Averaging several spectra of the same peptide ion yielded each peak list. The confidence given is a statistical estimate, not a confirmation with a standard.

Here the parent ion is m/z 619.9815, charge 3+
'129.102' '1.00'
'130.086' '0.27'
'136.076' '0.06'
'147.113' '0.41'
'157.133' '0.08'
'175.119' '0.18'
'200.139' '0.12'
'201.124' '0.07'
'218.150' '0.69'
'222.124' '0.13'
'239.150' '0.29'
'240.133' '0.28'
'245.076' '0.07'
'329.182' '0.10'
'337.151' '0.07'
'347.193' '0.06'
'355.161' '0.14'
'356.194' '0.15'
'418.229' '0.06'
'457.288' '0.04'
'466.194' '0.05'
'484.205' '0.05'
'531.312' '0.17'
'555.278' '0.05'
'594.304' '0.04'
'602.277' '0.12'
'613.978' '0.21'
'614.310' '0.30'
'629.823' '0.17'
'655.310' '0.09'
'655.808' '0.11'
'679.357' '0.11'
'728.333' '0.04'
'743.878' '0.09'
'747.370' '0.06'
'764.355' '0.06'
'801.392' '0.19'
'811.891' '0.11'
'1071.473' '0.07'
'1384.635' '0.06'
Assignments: {"147.113": "y1 +K", "218.150": "y2 +A", "347.193": "y3 +E", "418.229": "y4 +A", "531.312": "y5 +L", "594.304": "y10^2", "629.823": "y11^2 +A", "679.357": "y12^2 +V", "743.878": "y13^2 +E", "801.392": "y14^2 +D", "129.102": "y1-H2O", "130.086": "y1-NH3", "200.139": "y2-H2O", "201.124": "y2-NH3", "329.182": "y3-H2O", "239.150": "b2-H2O", "240.133": "b2-NH3", "355.161": "b3-NH3", "484.205": "b4-NH3", "655.310": "b11-H2O^2", "655.808": "b11-NH3^2", "747.370": "b13-H2O^2", "811.891": "b14-H2O^2", "613.978": "precursor-H2O^3", "614.310": "precursor-NH3^3", "245.076": "int. DE"}
Proposed peptide: QKDEVAERQQDLAEAK
Confidence in the match: near certain, 99%
Also possible: none found
Mods: none
Chemical formula: C76H128N24O30
Theoretical neutral mass: 1856.9228 Da
Matched intensity: 82%
Taxon: Escherichia coli
Order not fixed by the main ion series: Q1-K2, E7-D11

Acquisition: Species of origin: Escherichia coli. Acquired with HCD fragmentation.